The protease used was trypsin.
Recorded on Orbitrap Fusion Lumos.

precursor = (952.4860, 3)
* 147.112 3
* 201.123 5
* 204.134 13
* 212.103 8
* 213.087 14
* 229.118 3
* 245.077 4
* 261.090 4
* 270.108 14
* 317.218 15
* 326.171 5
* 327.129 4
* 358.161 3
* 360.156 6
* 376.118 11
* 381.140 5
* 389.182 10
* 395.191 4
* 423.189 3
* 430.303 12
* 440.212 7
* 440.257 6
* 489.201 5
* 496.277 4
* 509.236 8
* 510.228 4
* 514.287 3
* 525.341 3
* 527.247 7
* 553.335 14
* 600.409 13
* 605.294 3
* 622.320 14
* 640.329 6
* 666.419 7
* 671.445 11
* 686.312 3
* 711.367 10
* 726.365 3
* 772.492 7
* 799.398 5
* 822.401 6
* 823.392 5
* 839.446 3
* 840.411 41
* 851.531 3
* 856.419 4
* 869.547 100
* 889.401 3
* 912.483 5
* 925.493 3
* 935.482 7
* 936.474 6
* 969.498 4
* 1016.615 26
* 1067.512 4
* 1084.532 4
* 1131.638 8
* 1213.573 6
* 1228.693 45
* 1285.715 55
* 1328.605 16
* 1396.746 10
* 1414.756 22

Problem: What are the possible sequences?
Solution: NPDISIAELMEDIEGPDFPTAGLILGK - high

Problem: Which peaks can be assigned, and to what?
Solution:
147.112 y1
204.134 y2
317.218 y3
430.303 y4
600.409 y6
671.445 y7
772.492 y8
869.547 y9
1016.615 y10
1131.638 y11
1228.693 y12
1285.715 y13
1414.756 y14
212.103 b2
327.129 b3
440.212 b4
527.247 b5
640.329 b6
711.367 b7
840.411 b8
1084.532 b10
1213.573 b11
1328.605 b12
851.531 y9-18
1396.746 y14-18
423.189 b4-17
509.236 b5-18
622.320 b6-18
822.401 b8-18
823.392 b8-17
935.482 b9-18
936.474 b9-17
1067.512 b10-17
201.123 internal-IS
213.087 internal-PD
229.118 internal-DI
245.077 internal-ED
261.090 internal-ME
270.108 internal-GPD
326.171 internal-PDI
358.161 internal-EDI
360.156 internal-PDF
376.118 internal-MED
489.201 internal-LMED
553.335 internal-PTAGLI

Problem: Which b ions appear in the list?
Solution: b2, b3, b4, b5, b6, b7, b8, b10, b11 and b12.

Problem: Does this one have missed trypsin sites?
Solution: The peptide contains none.